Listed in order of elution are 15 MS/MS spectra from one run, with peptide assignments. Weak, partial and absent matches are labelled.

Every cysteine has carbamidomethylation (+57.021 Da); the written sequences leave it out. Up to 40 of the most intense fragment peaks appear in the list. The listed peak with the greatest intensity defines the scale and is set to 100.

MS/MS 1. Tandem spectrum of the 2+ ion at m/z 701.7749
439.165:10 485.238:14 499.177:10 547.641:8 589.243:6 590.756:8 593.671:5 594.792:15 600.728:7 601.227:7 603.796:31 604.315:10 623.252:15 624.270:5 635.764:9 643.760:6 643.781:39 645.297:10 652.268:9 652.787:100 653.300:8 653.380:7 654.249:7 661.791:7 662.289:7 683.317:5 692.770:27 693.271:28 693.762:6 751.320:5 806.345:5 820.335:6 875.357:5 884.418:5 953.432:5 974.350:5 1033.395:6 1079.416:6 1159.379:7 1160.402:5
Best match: KPSGDS(+79.97)QPSS(+79.97)PR
Certainty: probable, 85%
Close rivals: KPSGDS(+79.97)QPS(+79.97)SPR (unlikely, 10%)
The doubt is over which residue is modified.
Explained peaks (top candidate): 439.165 is y3 | 485.238 is b5 | 623.252 is y5 | 652.787 is p-98^2 | 692.770 is p-18^2 | 693.271 is p-17^2 | 751.320 is y6 | 820.335 is y7-98 | 1033.395 is b10-98 | 1079.416 is y10-98 | 1159.379 is y10-18

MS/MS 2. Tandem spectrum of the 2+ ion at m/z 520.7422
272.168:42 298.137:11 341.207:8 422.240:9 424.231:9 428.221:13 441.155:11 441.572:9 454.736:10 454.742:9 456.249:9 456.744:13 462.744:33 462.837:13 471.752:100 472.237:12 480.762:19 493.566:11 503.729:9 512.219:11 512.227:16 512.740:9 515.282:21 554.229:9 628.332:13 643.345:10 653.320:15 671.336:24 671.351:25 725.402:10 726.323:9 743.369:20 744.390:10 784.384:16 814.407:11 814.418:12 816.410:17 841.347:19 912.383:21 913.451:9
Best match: KADSLSS(+79.97)PR
Certainty: probable, 95%
Explained peaks: 272.168 is y2 | 298.137 is b3-17 | 428.221 is y4-98 | 471.752 is p-98^2 | 512.227 is p-17^2 | 515.282 is b5 | 671.336 is b7-98 | 726.323 is y6 | 743.369 is y7-98 | 814.407 is y8-98 | 841.347 is y7 | 912.383 is y8

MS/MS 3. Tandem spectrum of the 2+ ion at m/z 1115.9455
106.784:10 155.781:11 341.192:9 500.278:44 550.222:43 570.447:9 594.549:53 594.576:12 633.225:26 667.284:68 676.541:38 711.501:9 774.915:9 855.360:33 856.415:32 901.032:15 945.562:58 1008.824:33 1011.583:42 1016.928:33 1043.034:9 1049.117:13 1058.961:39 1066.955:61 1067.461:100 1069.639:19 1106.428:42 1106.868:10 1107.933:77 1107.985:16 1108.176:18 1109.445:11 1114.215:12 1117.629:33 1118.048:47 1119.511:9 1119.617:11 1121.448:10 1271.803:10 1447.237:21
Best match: GQSQTS(+79.97)PDHRSDTSS(+79.97)PEVR
Certainty: unlikely, 15%
Close rivals: GQSQTSPDHRS(+79.97)DTSS(+79.97)PEVR (unlikely, 15%); GQS(+79.97)QTSPDHRSDTSS(+79.97)PEVR (unlikely, 15%); GQSQT(+79.97)SPDHRSDTSS(+79.97)PEVR (unlikely, 5%); something unlisted (possible, 50%)
The doubt is over which residue is modified.
Explained peaks (top candidate): 500.278 is y4 | 667.284 is y5 | 855.360 is y7 | 1066.955 is p-98^2 | 1067.461 is p-98^2 13C

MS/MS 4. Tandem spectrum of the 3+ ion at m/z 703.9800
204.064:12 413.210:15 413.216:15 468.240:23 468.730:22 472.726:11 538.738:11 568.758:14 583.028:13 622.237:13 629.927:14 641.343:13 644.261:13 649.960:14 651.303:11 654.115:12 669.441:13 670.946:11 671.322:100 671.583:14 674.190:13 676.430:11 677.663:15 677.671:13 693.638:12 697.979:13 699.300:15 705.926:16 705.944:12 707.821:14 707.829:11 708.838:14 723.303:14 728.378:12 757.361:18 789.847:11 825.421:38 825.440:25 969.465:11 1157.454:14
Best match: S(+79.97)GRESVSTASDQPSHSLER
Certainty: possible, 45%
Close rivals: SGRES(+79.97)VSTASDQPSHSLER (possible, 40%); something unlisted (unlikely, 15%)
The doubt is over which residue is modified.
Explained peaks (top candidate): 413.216 is y7^2 | 468.240 is y8-18^2 | 468.730 is y8-17^2 | 472.726 is b10-98^2 | 641.343 is y5 | 671.322 is p-98^3 | 697.979 is p-18^3 | 707.829 is y13^2 | 728.378 is y6 | 757.361 is y14^2 | 825.421 is y7 | 1157.454 is b11

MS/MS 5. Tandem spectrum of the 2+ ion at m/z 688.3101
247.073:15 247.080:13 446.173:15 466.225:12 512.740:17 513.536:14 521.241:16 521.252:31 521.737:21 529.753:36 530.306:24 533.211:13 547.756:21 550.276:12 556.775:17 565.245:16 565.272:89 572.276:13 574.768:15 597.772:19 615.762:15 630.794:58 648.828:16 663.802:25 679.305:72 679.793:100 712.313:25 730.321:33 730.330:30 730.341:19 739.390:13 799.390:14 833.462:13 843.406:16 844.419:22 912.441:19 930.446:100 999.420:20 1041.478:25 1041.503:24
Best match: DMAQSIY(+79.97)RPSK
Certainty: confident, 98%
Explained peaks: 247.073 is b2 | 446.173 is b4 | 521.241 is y8-17^2 | 529.753 is y8^2 | 533.211 is b5 | 565.272 is y9^2 | 630.794 is y10^2 | 679.305 is p-18^2 | 679.793 is p-17^2 | 712.313 is y5-18 | 730.330 is y5 | 843.406 is y6 | 912.441 is y7-18 | 930.446 is y7 | 1041.478 is y8-17

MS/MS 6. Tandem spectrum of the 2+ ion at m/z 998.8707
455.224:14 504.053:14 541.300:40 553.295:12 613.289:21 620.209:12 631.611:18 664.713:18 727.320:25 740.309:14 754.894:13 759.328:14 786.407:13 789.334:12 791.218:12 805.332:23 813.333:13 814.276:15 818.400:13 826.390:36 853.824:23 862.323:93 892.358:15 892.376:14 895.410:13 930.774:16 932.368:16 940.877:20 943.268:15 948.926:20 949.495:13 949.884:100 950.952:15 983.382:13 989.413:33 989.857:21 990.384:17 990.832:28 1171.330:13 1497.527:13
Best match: DSAPELNVSS(+79.97)S(+79.97)ETEEDK
Certainty: unlikely, 25%
Close rivals: DSAPELNVSS(+79.97)SET(+79.97)EEDK (unlikely, 15%); DSAPELNVS(+79.97)SS(+79.97)ETEEDK (unlikely, 15%); DSAPELNVS(+79.97)SSET(+79.97)EEDK (unlikely, 15%); something unlisted (unlikely, 30%)
The doubt is over which residue is modified.
Explained peaks (top candidate): 553.295 is int(PELNV) | 613.289 is b6 | 727.320 is b7 | 813.333 is y14-98^2 | 826.390 is b8 | 862.323 is y14^2 | 892.376 is y16-98^2 | 895.410 is b9-18 | 949.884 is p-98^2 | 989.857 is p-18^2 | 1171.330 is y9 | 1497.527 is y12

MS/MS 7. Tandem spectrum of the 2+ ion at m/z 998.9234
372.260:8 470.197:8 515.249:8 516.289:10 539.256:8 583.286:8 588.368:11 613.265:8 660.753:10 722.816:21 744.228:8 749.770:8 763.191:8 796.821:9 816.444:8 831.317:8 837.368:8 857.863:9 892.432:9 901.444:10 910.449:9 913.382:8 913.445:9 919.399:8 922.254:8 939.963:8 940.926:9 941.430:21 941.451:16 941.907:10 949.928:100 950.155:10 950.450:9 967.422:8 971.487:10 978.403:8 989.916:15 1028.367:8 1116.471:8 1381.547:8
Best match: GNIETTS(+79.97)EDGQVFS(+79.97)PKK
Certainty: likely, 80%
Close rivals: GNIETT(+79.97)SEDGQVFS(+79.97)PKK (unlikely, 5%); something unlisted (unlikely, 15%)
The doubt is over which residue is modified.
Explained peaks (top candidate): 372.260 is y3 | 515.249 is b5 | 539.256 is y4 | 913.382 is y15^2 | 913.445 is y7 | 949.928 is p-98^2 | 989.916 is p-18^2 | 1381.547 is y11

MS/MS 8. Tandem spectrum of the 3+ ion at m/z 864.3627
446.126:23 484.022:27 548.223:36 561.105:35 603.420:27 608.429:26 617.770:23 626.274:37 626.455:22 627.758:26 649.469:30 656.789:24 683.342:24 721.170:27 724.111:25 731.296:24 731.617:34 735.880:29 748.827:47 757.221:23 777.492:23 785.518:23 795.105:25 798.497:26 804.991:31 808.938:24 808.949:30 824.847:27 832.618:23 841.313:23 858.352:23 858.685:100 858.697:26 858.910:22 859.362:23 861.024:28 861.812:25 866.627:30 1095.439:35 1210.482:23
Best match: S(+79.97)RSLSNSNPDISGTPTS(+79.97)PDDEVR
Certainty: unlikely, 20%
Close rivals: SRSLSNS(+79.97)NPDISGTPTS(+79.97)PDDEVR (unlikely, 15%); SRSLS(+79.97)NSNPDISGTPTS(+79.97)PDDEVR (unlikely, 10%); SRS(+79.97)LSNSNPDISGTPTS(+79.97)PDDEVR (unlikely, 5%); something unlisted (possible, 50%)
The doubt is over which residue is modified.
Explained peaks (top candidate): 548.223 is y9^2 | 617.770 is b11-17^2 | 626.274 is b11^2 | 748.827 is b14^2 | 824.847 is y15-17^2 | 858.352 is p-18^3 | 858.685 is p-17^3 | 1095.439 is y9

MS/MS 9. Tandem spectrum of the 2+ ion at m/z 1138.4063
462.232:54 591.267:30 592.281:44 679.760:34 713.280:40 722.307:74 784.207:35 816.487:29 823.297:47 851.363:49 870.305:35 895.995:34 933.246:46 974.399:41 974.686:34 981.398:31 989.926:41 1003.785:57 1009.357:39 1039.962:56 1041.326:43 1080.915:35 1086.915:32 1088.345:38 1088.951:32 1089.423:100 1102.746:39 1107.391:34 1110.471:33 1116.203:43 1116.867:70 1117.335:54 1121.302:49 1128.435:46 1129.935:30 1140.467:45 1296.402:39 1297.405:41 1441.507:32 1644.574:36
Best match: (-17.03)-QEEMNS(+79.97)QQEEEEMETDAR
Certainty: probable, 90%
Explained peaks: 462.232 is y4 | 591.267 is y5 | 722.307 is y6 | 851.363 is y7 | 1009.357 is y16-18^2 | 1089.423 is p-98^2 | 1296.402 is b10 | 1297.405 is b10 13C | 1644.574 is y13-17

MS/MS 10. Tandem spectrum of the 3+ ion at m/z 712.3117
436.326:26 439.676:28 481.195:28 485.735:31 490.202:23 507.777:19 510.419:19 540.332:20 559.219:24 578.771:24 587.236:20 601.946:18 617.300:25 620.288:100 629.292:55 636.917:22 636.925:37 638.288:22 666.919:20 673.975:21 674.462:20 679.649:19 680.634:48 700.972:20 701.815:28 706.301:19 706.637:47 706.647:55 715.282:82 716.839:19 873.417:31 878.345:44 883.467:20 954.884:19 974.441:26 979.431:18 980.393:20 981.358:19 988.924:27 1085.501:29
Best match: ASESSKPWPDATYGTGS(+79.97)ASR
Certainty: possible, 40%
Close rivals: ASESSKPWPDATYGTGSAS(+79.97)R (unlikely, 25%); ASESSKPWPDATYGT(+79.97)GSASR (unlikely, 20%)
The doubt is over which residue is modified.
Explained peaks (top candidate): 439.676 is y8^2 | 481.195 is y9-18^2 | 485.735 is b9^2 | 490.202 is y9^2 | 578.771 is b11^2 | 617.300 is y7-98 | 620.288 is b12-18^2 | 629.292 is b12^2 | 679.649 is p-98^3 | 701.815 is b13-18^2 | 706.301 is p-18^3 | 706.637 is p-17^3 | 715.282 is y7 | 873.417 is b8 | 878.345 is y8 | 988.924 is y18^2 | 1085.501 is b10

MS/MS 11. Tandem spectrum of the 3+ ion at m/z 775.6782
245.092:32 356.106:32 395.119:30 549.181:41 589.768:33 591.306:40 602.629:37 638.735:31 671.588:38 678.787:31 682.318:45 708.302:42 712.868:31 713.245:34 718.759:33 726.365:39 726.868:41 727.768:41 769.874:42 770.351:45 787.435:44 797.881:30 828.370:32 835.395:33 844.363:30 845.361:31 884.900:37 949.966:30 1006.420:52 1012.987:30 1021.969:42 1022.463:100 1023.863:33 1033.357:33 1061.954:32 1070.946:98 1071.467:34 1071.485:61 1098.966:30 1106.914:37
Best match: AIEDEGGNPDEIEITS(+79.97)EGNKK
Certainty: unlikely, 35%
Close rivals: AIEDEGGNPDEIEIT(+79.97)SEGNKK (unlikely, 25%); something unlisted (possible, 40%)
The doubt is over which residue is modified.
Explained peaks (top candidate): 770.351 is y13^2 | 835.395 is y16-98^2 | 1006.420 is y18^2 | 1021.969 is y19-98^2 | 1022.463 is y19-98^2 13C | 1061.954 is y19-18^2 | 1070.946 is y19^2

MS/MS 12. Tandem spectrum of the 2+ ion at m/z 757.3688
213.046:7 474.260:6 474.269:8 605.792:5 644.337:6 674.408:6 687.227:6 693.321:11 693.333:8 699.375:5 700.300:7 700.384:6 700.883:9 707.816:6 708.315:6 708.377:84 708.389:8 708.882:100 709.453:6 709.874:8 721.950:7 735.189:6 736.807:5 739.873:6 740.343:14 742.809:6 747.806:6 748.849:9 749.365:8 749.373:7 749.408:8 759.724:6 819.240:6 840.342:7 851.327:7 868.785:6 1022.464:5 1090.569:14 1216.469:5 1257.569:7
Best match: KQS(+79.97)SSEISLAVER
Certainty: probable, 95%
Explained peaks: 474.269 is y4 | 605.792 is b11^2 | 644.337 is y12-98^2 | 693.321 is y12^2 | 708.377 is p-98^2 | 708.882 is p-98^2 13C | 748.849 is p-17^2 | 840.342 is b7 | 1022.464 is b9-18 | 1090.569 is y10 | 1257.569 is y11

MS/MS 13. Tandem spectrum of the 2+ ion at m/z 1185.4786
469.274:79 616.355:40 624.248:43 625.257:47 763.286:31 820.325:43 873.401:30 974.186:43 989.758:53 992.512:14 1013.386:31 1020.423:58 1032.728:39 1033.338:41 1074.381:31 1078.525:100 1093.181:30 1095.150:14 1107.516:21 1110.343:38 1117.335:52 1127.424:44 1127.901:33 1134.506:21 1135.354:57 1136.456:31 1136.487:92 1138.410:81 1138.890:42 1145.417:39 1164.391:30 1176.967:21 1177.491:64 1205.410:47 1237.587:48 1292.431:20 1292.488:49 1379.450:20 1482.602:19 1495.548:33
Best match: FNSESESGSEAS(+79.97)SPDYFGPPAK
Certainty: unlikely, 15%
Close rivals: FNSESESGS(+79.97)EASSPDYFGPPAK (unlikely, 15%); FNSESES(+79.97)GSEASSPDYFGPPAK (unlikely, 15%); FNSES(+79.97)ESGSEASSPDYFGPPAK (unlikely, 5%); something unlisted (possible, 50%)
The doubt is over which residue is modified.
Explained peaks (top candidate): 469.274 is y5 | 616.355 is y6 | 763.286 is b7-18 | 820.325 is b8-18 | 1078.525 is y10 | 1136.487 is p-98^2 | 1176.967 is p-17^2 | 1292.431 is b12 | 1379.450 is b13

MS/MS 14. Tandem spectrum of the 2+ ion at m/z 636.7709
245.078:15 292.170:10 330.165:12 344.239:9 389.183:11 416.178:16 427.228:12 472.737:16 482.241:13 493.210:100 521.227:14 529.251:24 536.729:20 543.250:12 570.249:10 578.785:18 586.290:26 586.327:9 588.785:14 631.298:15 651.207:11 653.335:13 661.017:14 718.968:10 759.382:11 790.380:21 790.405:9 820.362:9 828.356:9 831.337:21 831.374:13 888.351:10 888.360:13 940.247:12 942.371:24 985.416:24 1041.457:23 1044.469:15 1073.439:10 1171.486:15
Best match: EASPGFSWS(+79.97)PK
Certainty: likely, 80%
Close rivals: EASPGFS(+79.97)WSPK (unlikely, 15%)
The doubt is over which residue is modified.
Explained peaks (top candidate): 389.183 is int(SPGF) | 416.178 is y6^2 | 493.210 is y8^2 | 536.729 is y9^2 | 586.290 is y5-98 | 790.380 is y7-98 | 831.337 is y6 | 888.360 is y7 | 985.416 is y8

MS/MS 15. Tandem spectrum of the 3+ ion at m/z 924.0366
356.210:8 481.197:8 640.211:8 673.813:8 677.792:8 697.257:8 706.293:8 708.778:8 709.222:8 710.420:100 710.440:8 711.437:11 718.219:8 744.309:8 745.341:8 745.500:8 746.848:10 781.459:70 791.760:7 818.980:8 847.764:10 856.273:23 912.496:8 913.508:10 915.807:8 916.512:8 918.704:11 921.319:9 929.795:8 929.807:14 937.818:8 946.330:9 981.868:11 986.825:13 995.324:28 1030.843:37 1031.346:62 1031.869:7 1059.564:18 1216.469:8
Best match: EDDSKDNDSESDY(+79.97)MFMAPGAGAIPK
Certainty: possible, 45%
Close rivals: EDDS(+79.97)KDNDSESDYMFMAPGAGAIPK (unlikely, 5%); something unlisted (possible, 50%)
The doubt is over which residue is modified.
Explained peaks (top candidate): 481.197 is int(MFMA) | 710.420 is y8 | 781.459 is y9 | 847.764 is b14-17^2 | 856.273 is b14^2 | 912.496 is y10 | 929.807 is b15^2 | 986.825 is b16-17^2 | 995.324 is b16^2 | 1030.843 is b17^2 | 1031.346 is b17^2 13C | 1059.564 is y11

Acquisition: The origin of the sample is Homo sapiens. Recorded for this sample: strain: HEK293T; material: cell lysate; extract: TiO2 phosphopeptide enrichment. Digestion enzyme: trypsin.